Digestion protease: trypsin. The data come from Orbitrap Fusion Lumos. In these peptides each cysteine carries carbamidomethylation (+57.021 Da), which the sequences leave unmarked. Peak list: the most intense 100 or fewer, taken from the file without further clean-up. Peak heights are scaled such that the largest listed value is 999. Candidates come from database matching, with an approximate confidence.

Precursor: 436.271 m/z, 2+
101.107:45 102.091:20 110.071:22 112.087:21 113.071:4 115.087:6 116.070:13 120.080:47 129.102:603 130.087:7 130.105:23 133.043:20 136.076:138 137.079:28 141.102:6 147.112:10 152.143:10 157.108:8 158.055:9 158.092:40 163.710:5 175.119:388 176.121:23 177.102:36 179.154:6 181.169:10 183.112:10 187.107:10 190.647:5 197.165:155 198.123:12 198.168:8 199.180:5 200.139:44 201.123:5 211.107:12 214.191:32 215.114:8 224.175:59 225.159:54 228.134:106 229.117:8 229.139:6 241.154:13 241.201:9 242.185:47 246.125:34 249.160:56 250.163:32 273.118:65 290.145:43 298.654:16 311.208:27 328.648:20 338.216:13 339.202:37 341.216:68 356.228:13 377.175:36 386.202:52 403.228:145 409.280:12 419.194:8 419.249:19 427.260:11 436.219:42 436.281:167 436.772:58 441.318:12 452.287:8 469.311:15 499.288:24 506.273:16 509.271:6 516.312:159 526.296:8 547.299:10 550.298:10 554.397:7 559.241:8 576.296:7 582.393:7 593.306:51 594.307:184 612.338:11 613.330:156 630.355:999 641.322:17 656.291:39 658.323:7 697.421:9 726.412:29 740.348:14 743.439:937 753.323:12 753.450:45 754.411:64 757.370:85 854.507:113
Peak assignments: a1 = 101.107, R-NH3 immonium = 112.087, y1-H2O = 157.108, y1-NH3 = 158.092, y1 = 175.119, y1 isotope = 176.121, internal-LN-CO = 200.139, internal-EV-CO = 201.123, internal-EV-H2O = 211.107, a2 = 214.191, b2-H2O = 224.175, b2-NH3 = 225.159, internal-LN = 228.134, internal-EV = 229.117, internal-LN isotope = 229.139, b2 = 242.185, b3-H2O = 338.216, b3-NH3 = 339.202, internal-LNL = 341.216, b3 = 356.228, y3-NH3 = 386.202, y3 = 403.228, precursor-H2O^2+ = 427.260, a4 = 441.318, b4-NH3 = 452.287, b4 = 469.311, y4-NH3 = 499.288, y4 = 516.312, y5-NH3 = 613.330, y5 = 630.355, b6 = 697.421, y6-NH3 = 726.412, y6 = 743.439
Top hit: KLNLEVR (prob. 0.99)
Modifications: none; Matched intensity: 58%; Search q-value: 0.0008